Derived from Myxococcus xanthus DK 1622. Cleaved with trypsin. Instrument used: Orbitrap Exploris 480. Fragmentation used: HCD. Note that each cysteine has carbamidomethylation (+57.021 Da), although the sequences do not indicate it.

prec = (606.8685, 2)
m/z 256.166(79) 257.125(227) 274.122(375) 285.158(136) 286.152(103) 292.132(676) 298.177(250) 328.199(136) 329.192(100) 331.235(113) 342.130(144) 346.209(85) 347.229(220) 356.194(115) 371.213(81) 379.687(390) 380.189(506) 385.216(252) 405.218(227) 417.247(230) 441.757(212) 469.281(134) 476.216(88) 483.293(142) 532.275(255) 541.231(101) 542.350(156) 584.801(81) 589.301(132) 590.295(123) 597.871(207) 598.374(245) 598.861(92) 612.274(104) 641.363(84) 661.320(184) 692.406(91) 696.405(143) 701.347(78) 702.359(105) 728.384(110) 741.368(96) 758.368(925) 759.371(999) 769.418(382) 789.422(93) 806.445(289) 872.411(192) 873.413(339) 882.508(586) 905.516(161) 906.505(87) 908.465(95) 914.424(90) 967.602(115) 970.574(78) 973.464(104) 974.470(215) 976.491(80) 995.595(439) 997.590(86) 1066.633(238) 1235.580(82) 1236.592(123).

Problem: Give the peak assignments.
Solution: {"331.235": "y3 +IAK", "542.350": "y9++", "286.152": "b2 +ER", "641.363": "b5 +EIL", "769.418": "b6 +Q", "385.216": "b6++", "882.508": "b7 +L", "441.757": "b7++", "995.595": "b8 +I", "1066.633": "b9 +A", "967.602": "a8", "597.871": "p-H2O++", "598.374": "p-H2O++ isotope"}

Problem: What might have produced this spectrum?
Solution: {"EREILQLIAK": "confident"}
Probably co-isolated: LLAGGAVNFTNPEDAQAK, charge 3, m/z 605.98; its peaks: y3 346.209, y4 417.247, b6 483.293, y5 532.275, y6 661.320, b8 696.405, y7 758.368, y8 872.411, y9 973.464